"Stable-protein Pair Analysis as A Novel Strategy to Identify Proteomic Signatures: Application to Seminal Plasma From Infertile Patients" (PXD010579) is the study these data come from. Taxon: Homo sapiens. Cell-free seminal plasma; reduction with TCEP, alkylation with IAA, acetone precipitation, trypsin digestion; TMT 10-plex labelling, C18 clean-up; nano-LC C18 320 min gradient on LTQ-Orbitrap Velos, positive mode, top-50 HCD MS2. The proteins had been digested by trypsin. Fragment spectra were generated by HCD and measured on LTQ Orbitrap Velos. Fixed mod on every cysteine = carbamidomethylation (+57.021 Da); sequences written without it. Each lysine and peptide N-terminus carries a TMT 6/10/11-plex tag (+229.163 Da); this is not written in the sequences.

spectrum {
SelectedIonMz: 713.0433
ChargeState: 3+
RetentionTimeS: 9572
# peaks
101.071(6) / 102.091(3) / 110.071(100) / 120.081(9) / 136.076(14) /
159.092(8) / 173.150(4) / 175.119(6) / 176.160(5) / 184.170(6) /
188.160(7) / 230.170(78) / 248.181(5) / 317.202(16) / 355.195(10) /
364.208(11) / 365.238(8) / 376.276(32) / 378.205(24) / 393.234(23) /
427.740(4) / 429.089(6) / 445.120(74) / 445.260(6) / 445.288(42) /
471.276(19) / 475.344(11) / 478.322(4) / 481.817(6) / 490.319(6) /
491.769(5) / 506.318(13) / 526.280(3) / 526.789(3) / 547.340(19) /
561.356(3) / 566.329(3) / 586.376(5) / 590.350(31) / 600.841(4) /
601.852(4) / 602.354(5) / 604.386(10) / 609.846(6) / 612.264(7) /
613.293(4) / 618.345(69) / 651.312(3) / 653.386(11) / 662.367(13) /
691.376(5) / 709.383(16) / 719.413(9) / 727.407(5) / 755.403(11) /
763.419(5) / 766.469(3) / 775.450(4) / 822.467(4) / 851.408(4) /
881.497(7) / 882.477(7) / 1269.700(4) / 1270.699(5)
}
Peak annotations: y1 (376.276), y2 (475.344), y3 (604.386), y4 (719.413), y5 (882.477), b1 (317.202), b3 (471.276), b4 (618.345), b5 (755.403), b5++ (378.205), b6++ (427.740), b7++ (491.769), y3-H2O (586.376), b8-H2O++ (526.280), a4 (590.350), a5 (727.407), immonium Q (101.071), immonium H (110.071), immonium F (120.081), immonium Y (136.076), immonium W (159.092), intact tag (230.170)
Matches: {"SPGFHVQSWYDEVK": 0.99}
Theoretical neutral mass: 2136.1046 Da; Share of listed intensity explained: 55%; Bond coverage: 11 of 13; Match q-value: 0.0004; Observed mass: 2136.108 Da